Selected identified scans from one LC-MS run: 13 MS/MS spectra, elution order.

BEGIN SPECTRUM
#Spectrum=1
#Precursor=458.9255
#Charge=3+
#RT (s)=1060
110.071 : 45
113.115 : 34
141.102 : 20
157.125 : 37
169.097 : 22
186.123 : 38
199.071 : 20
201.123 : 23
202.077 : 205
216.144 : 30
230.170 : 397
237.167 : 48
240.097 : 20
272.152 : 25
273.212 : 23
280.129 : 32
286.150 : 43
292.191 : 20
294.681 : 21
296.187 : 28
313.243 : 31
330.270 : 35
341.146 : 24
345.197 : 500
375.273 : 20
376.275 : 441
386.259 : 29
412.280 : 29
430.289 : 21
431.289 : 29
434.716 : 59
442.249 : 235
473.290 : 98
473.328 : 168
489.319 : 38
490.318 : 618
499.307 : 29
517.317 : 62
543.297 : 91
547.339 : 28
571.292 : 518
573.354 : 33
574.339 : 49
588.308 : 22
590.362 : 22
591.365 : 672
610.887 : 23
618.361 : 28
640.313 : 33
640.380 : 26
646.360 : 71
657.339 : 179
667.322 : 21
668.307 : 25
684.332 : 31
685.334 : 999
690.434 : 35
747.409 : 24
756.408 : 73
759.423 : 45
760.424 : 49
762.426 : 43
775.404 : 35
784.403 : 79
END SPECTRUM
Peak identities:
376.28  y1+ +K[TMT6plex]
490.32  y2+ +N
591.37  y3+ +T
296.19  y3++
690.43  y4+ +V
345.20  b1+ +[TMT6plex]-D
442.25  b2+ +P
571.29  b3+ +E
685.33  b4+ +N
784.40  b5+ +V
473.29  y2-NH3+
573.35  y3-H2O+
574.34  y3-NH3+
667.32  b4-H2O+
668.31  b4-NH3+
543.30  a3+
657.34  a4+
756.41  a5+
201.12  int. VT
341.15  int. PEN
230.17  whole tag
Match: [TMT6plex]-DPENVTNK[TMT6plex]
Match confidence: 99%
Precursor mass error: -0.7 ppm
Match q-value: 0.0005

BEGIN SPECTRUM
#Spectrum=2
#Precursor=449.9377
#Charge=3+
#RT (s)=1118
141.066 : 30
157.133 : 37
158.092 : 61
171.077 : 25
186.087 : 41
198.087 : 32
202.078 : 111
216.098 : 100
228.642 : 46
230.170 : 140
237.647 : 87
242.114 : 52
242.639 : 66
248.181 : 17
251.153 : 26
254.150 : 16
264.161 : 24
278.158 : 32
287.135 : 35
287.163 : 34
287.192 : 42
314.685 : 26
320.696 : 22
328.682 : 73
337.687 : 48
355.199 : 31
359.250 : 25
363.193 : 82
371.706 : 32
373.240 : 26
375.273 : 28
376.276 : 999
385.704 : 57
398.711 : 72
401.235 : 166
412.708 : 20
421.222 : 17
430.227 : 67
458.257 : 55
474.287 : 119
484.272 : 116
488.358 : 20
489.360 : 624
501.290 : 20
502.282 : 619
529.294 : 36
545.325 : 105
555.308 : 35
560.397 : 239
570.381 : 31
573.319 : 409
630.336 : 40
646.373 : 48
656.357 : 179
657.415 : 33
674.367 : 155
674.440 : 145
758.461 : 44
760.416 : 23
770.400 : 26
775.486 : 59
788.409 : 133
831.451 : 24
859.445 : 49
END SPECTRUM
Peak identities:
376.28  y1+ +K[TMT6plex]
489.36  y2+ +L
560.40  y3+ +A
674.44  y4+ +N
775.49  y5+ +T
474.29  y7++ +TA
287.19  b1+ +[TMT6plex]-G
401.24  b2+ +N
502.28  b3+ +T
573.32  b4+ +A
674.37  b5+ +T
788.41  b6+ +N
859.45  b7+ +A
359.25  y1-NH3+
657.42  y4-NH3+
758.46  y5-NH3+
484.27  b3-H2O+
555.31  b4-H2O+
656.36  b5-H2O+
770.40  b6-H2O+
373.24  a2+
545.33  a4+
646.37  a5+
760.42  a6+
831.45  a7+
158.09  int. NA-CO
186.09  int. NA
198.09  int. NT-H2O
216.10  int. NT
287.14  int. NTA
230.17  whole tag
Match: [TMT6plex]-GNTATNALK[TMT6plex]
Match confidence: 99%
Precursor mass error: -0.8 ppm
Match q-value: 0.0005

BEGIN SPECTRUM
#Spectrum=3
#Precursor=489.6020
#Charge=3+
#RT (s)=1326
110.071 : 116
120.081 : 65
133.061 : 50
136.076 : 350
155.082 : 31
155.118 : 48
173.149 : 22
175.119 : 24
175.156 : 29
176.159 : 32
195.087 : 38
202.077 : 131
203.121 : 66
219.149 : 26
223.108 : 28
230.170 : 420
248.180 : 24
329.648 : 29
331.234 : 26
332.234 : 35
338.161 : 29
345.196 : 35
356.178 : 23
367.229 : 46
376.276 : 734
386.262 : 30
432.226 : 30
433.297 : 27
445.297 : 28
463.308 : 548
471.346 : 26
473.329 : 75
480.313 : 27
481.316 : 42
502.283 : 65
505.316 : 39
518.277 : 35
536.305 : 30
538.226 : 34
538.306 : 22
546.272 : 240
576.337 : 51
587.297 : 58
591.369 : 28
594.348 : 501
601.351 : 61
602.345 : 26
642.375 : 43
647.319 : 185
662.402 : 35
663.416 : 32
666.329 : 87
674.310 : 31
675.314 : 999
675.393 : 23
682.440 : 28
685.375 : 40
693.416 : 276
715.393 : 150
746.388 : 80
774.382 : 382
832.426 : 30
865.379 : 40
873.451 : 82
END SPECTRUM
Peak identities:
376.28  y1+ +K[TMT6plex]
463.31  y2+ +S
594.35  y3+ +M
693.42  y4+ +V
345.20  b1+ +[TMT6plex]-D
432.23  b2+ +S
546.27  b3+ +N
675.31  b4+ +E
774.38  b5+ +V
873.45  b6+ +V
445.30  y2-H2O+
576.34  y3-H2O+
518.28  a3+
647.32  a4+
746.39  a5+
230.17  whole tag
Match: [TMT6plex]-DSNEVVMSK[TMT6plex]
Match confidence: 99%
Precursor mass error: -0.7 ppm
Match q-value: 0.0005

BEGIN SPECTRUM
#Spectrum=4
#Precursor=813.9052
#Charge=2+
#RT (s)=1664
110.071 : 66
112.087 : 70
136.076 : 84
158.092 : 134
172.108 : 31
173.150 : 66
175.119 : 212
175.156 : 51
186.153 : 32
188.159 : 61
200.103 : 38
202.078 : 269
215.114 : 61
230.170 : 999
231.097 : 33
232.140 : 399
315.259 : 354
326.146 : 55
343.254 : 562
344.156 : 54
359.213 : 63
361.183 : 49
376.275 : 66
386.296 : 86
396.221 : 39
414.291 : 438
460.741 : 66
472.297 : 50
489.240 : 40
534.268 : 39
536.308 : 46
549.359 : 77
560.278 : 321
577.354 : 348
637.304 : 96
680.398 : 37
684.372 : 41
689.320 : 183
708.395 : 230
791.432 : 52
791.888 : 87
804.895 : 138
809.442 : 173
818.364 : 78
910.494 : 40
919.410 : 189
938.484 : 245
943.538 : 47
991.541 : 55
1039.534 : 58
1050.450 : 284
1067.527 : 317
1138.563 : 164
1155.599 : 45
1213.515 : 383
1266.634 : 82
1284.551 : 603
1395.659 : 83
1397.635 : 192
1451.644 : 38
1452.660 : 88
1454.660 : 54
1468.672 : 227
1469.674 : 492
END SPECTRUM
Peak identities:
175.12  y1+ +R
232.14  y2+ +G
361.18  y3+ +E
489.24  y4+ +Q
560.28  y5+ +A
689.32  y6+ +E
818.36  y7+ +E
919.41  y8+ +T
1050.45  y9+ +M
1213.52  y10+ +Y
1284.55  y11+ +A
343.25  b1+ +[TMT6plex]-L
414.29  b2+ +A
577.35  b3+ +Y
708.40  b4+ +M
809.44  b5+ +T
938.48  b6+ +E
1067.53  b7+ +E
1138.56  b8+ +A
1266.63  b9+ +Q
1395.66  b10+ +E
158.09  y1-NH3+
215.11  y2-NH3+
344.16  y3-NH3+
791.43  b5-H2O+
315.26  a1+
386.30  a2+
549.36  a3+
680.40  a4+
910.49  a6+
1039.53  a7+
804.90  precursor-H2O++
172.11  int. AQ-CO
200.10  int. AQ
231.10  int. TE
112.09  R-NH3 immonium
136.08  Y immonium
230.17  whole tag
Match: [TMT6plex]-LAYMTEEAQEGR
Match confidence: 99%
Precursor mass error: +2.2 ppm
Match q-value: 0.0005

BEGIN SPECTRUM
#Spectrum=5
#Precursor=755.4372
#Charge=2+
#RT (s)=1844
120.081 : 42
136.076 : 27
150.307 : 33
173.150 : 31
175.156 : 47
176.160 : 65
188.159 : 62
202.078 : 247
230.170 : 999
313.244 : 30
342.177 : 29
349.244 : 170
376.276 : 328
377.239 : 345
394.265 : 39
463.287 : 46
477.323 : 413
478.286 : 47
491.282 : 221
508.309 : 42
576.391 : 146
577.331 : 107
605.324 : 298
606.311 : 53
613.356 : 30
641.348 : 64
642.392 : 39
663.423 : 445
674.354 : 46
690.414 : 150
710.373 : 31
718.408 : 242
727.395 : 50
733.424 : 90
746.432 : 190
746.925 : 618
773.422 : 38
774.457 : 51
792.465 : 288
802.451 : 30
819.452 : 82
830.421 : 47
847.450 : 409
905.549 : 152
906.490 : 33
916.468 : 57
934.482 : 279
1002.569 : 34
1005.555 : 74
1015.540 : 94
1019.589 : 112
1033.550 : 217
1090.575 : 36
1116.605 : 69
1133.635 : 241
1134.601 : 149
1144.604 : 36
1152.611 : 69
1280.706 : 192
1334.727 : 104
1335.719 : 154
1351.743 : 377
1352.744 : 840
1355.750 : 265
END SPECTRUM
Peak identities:
376.28  y1+ +K[TMT6plex]
477.32  y2+ +T
576.39  y3+ +V
663.42  y4+ +S
792.47  y5+ +E
905.55  y6+ +L
1019.59  y7+ +N
1133.64  y8+ +N
377.24  b1+ +[TMT6plex]-F
491.28  b2+ +N
605.32  b3+ +N
718.41  b4+ +L
847.45  b5+ +E
934.48  b6+ +S
1033.55  b7+ +V
1134.60  b8+ +T
774.46  y5-H2O+
1002.57  y7-NH3+
830.42  b5-NH3+
916.47  b6-H2O+
1015.54  b7-H2O+
349.24  a1+
463.29  a2+
577.33  a3+
690.41  a4+
819.45  a5+
906.49  a6+
1005.56  a7+
746.43  precursor-H2O++
746.93  precursor-NH3++
342.18  int. NNL
120.08  F immonium
230.17  whole tag
Match: [TMT6plex]-FNNLESVTK[TMT6plex]
Match confidence: 99%
Precursor mass error: -0.4 ppm
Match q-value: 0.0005

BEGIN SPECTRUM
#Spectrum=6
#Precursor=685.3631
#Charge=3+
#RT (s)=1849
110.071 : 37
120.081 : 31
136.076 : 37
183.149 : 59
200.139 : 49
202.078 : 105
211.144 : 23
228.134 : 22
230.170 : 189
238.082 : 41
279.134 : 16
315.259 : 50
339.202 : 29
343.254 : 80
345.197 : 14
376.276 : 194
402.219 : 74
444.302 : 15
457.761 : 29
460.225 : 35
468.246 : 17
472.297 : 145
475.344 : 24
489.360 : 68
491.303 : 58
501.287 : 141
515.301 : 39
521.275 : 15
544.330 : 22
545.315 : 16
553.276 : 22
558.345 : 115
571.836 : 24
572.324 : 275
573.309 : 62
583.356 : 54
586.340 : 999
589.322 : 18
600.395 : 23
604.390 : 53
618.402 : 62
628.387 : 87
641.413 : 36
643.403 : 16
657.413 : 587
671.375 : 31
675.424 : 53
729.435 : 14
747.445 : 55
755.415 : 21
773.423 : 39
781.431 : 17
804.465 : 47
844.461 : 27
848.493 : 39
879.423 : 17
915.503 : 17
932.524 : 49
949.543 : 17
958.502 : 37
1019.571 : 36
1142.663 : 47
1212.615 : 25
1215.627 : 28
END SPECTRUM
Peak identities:
376.28  y1+ +K[TMT6plex]
489.36  y2+ +L
618.40  y3+ +E
747.45  y4+ +E
848.49  y5+ +T
949.54  y6+ +T
345.20  b1+ +[TMT6plex]-D
460.23  b2+ +D
573.31  b3+ +L
773.42  b5+ +IS
844.46  b6+ +A
958.50  b7+ +N
600.40  y3-H2O+
729.44  y4-H2O+
755.42  b5-H2O+
545.32  a3+
230.17  whole tag
Match: [TMT6plex]-DDLISANM[Oxidation]TTEELK[TMT6plex]
Match confidence: 99%
Precursor mass error: +1.0 ppm
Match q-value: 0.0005

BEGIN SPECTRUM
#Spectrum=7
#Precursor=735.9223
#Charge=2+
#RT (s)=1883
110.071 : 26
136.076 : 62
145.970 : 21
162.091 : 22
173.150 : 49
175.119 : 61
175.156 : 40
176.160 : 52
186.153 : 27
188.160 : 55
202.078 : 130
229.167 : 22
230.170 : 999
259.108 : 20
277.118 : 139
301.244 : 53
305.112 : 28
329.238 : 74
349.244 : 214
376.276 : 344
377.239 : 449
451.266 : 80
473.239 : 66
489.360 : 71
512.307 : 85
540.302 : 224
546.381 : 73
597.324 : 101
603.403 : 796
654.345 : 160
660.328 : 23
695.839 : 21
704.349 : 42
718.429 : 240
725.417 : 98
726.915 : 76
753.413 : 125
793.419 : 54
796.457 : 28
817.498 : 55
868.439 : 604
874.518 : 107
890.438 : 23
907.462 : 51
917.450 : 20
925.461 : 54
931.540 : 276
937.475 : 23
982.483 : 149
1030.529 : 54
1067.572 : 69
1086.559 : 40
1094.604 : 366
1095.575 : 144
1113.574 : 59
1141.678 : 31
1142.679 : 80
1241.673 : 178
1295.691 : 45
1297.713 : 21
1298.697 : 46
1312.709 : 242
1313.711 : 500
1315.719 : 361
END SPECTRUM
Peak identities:
376.28  y1+ +K[TMT6plex]
489.36  y2+ +L
546.38  y3+ +G
603.40  y4+ +G
718.43  y5+ +D
817.50  y6+ +V
874.52  y7+ +G
931.54  y8+ +G
1094.60  y9+ +Y
377.24  b1+ +[TMT6plex]-F
540.30  b2+ +Y
597.32  b3+ +G
654.35  b4+ +G
753.41  b5+ +V
868.44  b6+ +D
925.46  b7+ +G
982.48  b8+ +G
1095.58  b9+ +L
349.24  a1+
512.31  a2+
725.42  a5+
1067.57  a9+
726.92  precursor-H2O++
136.08  Y immonium
230.17  whole tag
Match: [TMT6plex]-FYGGVDGGLK[TMT6plex]
Match confidence: 99%
Precursor mass error: +1.1 ppm
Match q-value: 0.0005

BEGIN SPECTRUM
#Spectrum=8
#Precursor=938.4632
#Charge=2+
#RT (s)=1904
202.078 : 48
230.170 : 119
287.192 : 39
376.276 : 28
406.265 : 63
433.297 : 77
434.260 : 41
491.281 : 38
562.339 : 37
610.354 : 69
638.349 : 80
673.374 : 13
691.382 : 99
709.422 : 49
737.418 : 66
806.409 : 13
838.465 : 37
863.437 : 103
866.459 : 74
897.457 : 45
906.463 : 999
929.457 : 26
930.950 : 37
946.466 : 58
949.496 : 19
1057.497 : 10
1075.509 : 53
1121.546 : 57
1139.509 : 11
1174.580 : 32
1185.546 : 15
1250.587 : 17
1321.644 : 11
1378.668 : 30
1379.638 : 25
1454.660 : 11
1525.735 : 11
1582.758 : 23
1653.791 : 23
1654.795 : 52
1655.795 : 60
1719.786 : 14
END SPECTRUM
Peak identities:
376.28  y1+ +K[TMT6plex]
433.30  y2+ +G
562.34  y3+ +E
691.38  y4+ +E
806.41  y5+ +D
863.44  y6+ +G
1139.51  y8+ +EM[Oxidation]
287.19  b1+ +[TMT6plex]-G
434.26  b2+ +F
491.28  b3+ +G
638.35  b4+ +F
737.42  b5+ +V
866.46  b6+ +E
1185.55  b9+ +M[Oxidation]GD
673.37  y4-H2O+
946.47  y7-CH4SO+
1075.51  y8-CH4SO+
1174.58  y9-CH4SO+
1321.64  y10-CH4SO+
1378.67  y11-CH4SO+
1525.74  y12-CH4SO+
949.50  b7-CH4SO+
1121.55  b9-CH4SO+
1250.59  b10-CH4SO+
1379.64  b11-CH4SO+
406.27  a2+
610.35  a4+
709.42  a5+
838.47  a6+
906.46  precursor-CH4SO++
929.46  precursor-H2O++
230.17  whole tag
Match: [TMT6plex]-GFGFVEM[Oxidation]GDEEGK[TMT6plex]
Match confidence: 99%
Precursor mass error: -0.4 ppm
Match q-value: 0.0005

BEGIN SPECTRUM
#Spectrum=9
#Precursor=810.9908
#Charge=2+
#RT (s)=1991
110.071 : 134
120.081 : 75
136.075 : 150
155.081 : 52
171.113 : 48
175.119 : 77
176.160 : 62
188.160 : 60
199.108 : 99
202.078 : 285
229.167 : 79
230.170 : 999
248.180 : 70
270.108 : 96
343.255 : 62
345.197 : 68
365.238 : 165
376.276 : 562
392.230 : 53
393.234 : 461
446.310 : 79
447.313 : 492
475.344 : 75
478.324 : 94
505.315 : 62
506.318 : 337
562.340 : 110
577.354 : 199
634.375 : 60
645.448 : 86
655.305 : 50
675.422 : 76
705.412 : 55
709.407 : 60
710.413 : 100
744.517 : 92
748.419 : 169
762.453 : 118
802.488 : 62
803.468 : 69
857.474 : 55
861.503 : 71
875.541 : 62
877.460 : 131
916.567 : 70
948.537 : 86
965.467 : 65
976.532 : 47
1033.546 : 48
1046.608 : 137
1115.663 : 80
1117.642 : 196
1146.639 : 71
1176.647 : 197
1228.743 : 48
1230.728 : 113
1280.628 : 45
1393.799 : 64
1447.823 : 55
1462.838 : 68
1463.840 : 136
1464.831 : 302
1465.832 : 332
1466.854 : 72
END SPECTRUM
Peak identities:
376.28  y1+ +K[TMT6plex]
475.34  y2+ +V
645.45  y4+ +GL
744.52  y5+ +V
916.57  y7+ +GD
1115.66  y9+ +AQ
1228.74  y10+ +L
393.23  b1+ +[TMT6plex]-Y
506.32  b2+ +L
577.35  b3+ +A
705.41  b4+ +Q
877.46  b6+ +GD
976.53  b7+ +V
1033.55  b8+ +G
1146.64  b9+ +L
365.24  a1+
478.32  a2+
948.54  a7+
136.08  Y immonium
230.17  whole tag
Match: [TMT6plex]-YLAQGDVGLVK[TMT6plex]
Match confidence: 99%
Precursor mass error: +1.1 ppm
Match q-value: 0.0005

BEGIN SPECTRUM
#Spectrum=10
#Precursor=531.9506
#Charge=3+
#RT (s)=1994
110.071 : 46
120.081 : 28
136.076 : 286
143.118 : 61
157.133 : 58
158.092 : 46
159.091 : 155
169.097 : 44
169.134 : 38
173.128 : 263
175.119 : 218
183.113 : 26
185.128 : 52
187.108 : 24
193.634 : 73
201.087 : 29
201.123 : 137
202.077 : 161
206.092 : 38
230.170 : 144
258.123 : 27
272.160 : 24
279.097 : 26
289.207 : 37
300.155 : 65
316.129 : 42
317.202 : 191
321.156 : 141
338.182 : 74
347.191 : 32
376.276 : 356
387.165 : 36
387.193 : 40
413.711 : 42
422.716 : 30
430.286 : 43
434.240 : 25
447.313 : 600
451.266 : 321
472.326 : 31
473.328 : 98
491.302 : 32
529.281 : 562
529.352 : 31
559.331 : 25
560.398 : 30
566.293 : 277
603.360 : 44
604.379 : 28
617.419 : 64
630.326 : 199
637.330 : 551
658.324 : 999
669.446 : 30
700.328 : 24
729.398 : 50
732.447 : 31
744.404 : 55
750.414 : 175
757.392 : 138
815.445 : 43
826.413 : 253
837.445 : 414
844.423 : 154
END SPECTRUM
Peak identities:
175.12  y1+ +R
338.18  y2+ +Y
451.27  y3+ +I
566.29  y4+ +D
637.33  y5+ +A
750.41  y6+ +L
837.45  y7+ +S
317.20  b1+ +[TMT6plex]-S
529.28  b3+ +PD
658.32  b4+ +E
757.39  b5+ +V
844.42  b6+ +S
158.09  y1-NH3+
321.16  y2-NH3+
434.24  y3-NH3+
826.41  b6-H2O+
289.21  a1+
630.33  a4+
729.40  a5+
157.13  int. LA-CO
169.10  int. VS-H2O
173.13  int. SL-CO
183.11  int. SL-H2O
185.13  int. LA
187.11  int. VS
201.12  int. SL
272.16  int. SLA
300.16  int. LAD
136.08  Y immonium
230.17  whole tag
Match: [TMT6plex]-SPDEVSLADIYR
Match confidence: 99%
Precursor mass error: +3.2 ppm
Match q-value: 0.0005

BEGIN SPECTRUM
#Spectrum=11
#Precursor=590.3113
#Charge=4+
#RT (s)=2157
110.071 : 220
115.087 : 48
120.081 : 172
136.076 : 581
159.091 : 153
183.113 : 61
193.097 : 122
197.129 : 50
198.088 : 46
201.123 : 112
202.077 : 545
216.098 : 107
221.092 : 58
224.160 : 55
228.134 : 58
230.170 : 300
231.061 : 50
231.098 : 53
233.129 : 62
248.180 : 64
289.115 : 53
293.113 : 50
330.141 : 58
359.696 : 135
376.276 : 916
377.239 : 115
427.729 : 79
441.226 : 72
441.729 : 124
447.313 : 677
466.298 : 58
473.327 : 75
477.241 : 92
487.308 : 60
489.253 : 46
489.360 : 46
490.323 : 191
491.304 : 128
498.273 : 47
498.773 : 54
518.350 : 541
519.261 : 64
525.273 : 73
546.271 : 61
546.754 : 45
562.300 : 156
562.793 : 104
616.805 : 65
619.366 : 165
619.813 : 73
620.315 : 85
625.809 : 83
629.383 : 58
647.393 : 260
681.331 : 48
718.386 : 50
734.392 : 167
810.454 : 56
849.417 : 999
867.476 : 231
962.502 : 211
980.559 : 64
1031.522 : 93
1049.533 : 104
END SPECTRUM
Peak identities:
376.28  y1+ +K[TMT6plex]
447.31  y2+ +A
224.16  y2++
518.35  y3+ +A
647.39  y4+ +E
810.45  y5+ +Y
867.48  y6+ +G
980.56  y7+ +I
377.24  b1+ +[TMT6plex]-F
490.32  b2+ +I
619.37  b3+ +E
734.39  b4+ +D
849.42  b5+ +D
962.50  b6+ +L
1049.53  b7+ +S
629.38  y4-H2O+
1031.52  b7-H2O+
183.11  int. LS-H2O
193.10  int. GY-CO
198.09  int. SQ-H2O
201.12  int. LS
216.10  int. SQ
221.09  int. GY
231.06  int. DD
289.12  int. SNS
293.11  int. YE
330.14  int. NSQ
120.08  F immonium
136.08  Y immonium
230.17  whole tag
Match: [TMT6plex]-FIEDDLSNSQIGYEAAK[TMT6plex]
Match confidence: 99%
Precursor mass error: +0.2 ppm
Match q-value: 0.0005

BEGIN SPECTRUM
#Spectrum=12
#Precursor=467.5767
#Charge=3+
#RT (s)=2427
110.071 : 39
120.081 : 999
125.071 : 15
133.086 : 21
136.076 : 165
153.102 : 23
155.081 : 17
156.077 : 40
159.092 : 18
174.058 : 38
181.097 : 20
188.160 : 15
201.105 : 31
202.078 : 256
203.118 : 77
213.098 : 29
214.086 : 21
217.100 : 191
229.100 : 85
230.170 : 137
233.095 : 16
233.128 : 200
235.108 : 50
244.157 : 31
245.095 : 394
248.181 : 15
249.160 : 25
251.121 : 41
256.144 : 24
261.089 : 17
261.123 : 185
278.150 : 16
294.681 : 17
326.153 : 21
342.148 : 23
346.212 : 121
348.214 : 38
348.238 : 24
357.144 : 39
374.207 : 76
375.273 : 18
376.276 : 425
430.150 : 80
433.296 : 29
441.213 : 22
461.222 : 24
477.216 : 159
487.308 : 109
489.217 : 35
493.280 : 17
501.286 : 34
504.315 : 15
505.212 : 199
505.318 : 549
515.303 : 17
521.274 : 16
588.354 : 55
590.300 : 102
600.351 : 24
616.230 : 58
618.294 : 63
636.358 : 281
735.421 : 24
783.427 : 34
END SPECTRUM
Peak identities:
376.28  y1+ +K[TMT6plex]
505.32  y2+ +E
636.36  y3+ +M
783.43  y4+ +F
174.06  b1+ +[Acetyl]-M
245.10  b2+ +A
342.15  b3+ +P
505.21  b4+ +Y
618.29  b5+ +I
487.31  y2-H2O+
244.16  y2-H2O++
217.10  a2+
477.22  a4+
590.30  a5+
233.10  int. ME-CO
233.13  int. PY-CO
261.09  int. ME
261.12  int. PY
374.21  int. PYI
521.27  int. PYIF
120.08  F immonium
136.08  Y immonium
230.17  whole tag
Match: [Acetyl]-MAPYIFMEK[TMT6plex]
Match confidence: 99%
Precursor mass error: -0.0 ppm
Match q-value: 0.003

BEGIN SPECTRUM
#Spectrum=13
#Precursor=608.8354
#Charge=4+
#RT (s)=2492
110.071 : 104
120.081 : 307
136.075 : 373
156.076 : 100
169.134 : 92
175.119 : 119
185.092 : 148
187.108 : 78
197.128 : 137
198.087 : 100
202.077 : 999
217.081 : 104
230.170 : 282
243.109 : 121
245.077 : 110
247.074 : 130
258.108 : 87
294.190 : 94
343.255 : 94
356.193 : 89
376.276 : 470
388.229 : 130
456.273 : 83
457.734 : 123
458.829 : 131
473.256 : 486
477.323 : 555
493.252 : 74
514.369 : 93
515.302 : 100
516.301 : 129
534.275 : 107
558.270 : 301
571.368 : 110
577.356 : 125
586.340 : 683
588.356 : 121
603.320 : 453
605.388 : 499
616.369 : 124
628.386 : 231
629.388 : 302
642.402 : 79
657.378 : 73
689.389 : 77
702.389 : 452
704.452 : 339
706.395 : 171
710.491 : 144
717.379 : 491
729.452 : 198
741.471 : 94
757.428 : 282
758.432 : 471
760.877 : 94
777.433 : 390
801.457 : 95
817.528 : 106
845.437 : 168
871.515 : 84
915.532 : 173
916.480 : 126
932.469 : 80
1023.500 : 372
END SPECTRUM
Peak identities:
376.28  y1+ +K[TMT6plex]
477.32  y2+ +T
605.39  y3+ +Q
704.45  y4+ +V
817.53  y5+ +L
473.26  b2+ +[TMT6plex]-NE
586.34  b3+ +I
717.38  b4+ +M
845.44  b5+ +Q
932.47  b6+ +S
588.36  y3-NH3+
294.19  y3-H2O++
689.39  a4+
356.19  int. QLN
230.17  whole tag
Match: [TMT6plex]-NEIMQSAEQLNQLVQTK[TMT6plex]
Match confidence: 99%
Precursor mass error: -0.9 ppm
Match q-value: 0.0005

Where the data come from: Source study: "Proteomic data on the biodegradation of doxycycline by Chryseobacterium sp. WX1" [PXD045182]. Sampled organism(s): Chryseobacterium sp. P567. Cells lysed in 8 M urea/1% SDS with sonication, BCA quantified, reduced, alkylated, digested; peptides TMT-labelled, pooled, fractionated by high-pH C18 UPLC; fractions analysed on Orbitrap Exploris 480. Experimental condition: strain: WX1; material: cells; time: 24 h; medium: doxycycline degradation medium. Peptides were produced with trypsin as the protease. Spectra from Orbitrap Exploris 480, fragmentation method HCD.